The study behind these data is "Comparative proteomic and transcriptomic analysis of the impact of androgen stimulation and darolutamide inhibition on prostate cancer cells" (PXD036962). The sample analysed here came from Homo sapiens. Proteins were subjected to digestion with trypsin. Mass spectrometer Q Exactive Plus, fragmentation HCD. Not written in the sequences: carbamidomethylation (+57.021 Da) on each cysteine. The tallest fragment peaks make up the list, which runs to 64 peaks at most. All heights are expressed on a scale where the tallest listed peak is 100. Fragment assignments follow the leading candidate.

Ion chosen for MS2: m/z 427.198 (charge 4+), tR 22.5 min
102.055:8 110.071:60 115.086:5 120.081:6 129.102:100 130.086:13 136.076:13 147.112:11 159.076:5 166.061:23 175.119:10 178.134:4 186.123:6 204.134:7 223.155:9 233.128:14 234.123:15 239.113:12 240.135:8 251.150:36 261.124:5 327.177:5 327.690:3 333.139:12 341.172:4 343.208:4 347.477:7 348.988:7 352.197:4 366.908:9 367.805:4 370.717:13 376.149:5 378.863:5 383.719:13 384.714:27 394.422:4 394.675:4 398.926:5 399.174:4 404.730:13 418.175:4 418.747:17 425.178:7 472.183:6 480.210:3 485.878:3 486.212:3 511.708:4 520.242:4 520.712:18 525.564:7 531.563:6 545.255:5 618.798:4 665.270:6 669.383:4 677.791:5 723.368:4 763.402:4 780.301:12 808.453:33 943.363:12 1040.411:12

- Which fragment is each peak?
  * 147.11 = y1 +K
* 204.13 = y2 +G
* 780.30 = y7
* 943.36 = y8 +Y
* 472.18 = y8(2+)
* 1040.41 = y9 +P
* 520.71 = y9(2+)
* 677.79 = y12(2+) +GEK
* 485.88 = y13(3+) +T
* 531.56 = y14(3+) +H
* 398.93 = y14(4+)
* 251.15 = b2 +IH
* 352.20 = b3 +T
* 763.40 = b7
* 129.10 = y1-H2O
* 130.09 = y1-NH3
* 186.12 = y2-H2O
* 520.24 = b5-H2O
* 223.16 = a2
* 102.06 = Imm-E
* 110.07 = Imm-H
* 136.08 = Imm-Y
* 399.17 = y14(4+)+i
* 486.21 = y13(3+)+i

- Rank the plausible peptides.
  IHTGEKPYGCAQCGK [85%]